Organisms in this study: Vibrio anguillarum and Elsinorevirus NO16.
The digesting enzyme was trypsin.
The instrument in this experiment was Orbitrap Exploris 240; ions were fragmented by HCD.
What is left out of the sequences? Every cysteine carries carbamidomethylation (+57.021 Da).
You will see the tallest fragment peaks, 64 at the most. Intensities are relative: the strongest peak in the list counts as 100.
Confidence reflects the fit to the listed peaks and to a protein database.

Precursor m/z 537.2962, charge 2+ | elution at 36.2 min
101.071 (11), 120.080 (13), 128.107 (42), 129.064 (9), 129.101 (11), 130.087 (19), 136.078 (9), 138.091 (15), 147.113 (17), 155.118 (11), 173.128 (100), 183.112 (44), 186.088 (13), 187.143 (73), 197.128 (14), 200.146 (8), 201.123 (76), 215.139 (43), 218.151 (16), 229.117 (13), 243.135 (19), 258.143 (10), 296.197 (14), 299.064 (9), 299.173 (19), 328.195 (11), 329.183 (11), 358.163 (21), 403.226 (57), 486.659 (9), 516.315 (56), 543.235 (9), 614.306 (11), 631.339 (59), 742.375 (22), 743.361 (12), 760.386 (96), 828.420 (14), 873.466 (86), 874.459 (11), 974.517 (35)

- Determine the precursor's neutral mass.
  From (m/z − 1.00728) × 2 we get 1072.578 Da.

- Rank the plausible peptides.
  VTLEDLGQAK - high

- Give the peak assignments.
  147.113 is y1+ | 218.151 is y2+ | 403.226 is y4+ | 516.315 is y5+ | 631.339 is y6+ | 760.386 is y7+ | 873.466 is y8+ | 974.517 is y9+ | 201.123 is b2+ | 129.101 is y1-H2O+ | 130.087 is y1-NH3+ | 328.195 is y3-H2O+ | 329.183 is y3-NH3+ | 614.306 is y6-NH3+ | 742.375 is y7-H2O+ | 743.361 is y7-NH3+ | 183.112 is b2-H2O+ | 296.197 is b3-H2O+ | 173.128 is a2+ | 186.088 is internal GQ | 187.143 is internal TL-CO | 197.128 is internal TL-H2O | 215.139 is internal TL | 229.117 is internal DL | 243.135 is internal LE | 299.173 is internal LGQ | 358.163 is internal LED | 101.071 is imm Q

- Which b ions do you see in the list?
  b2.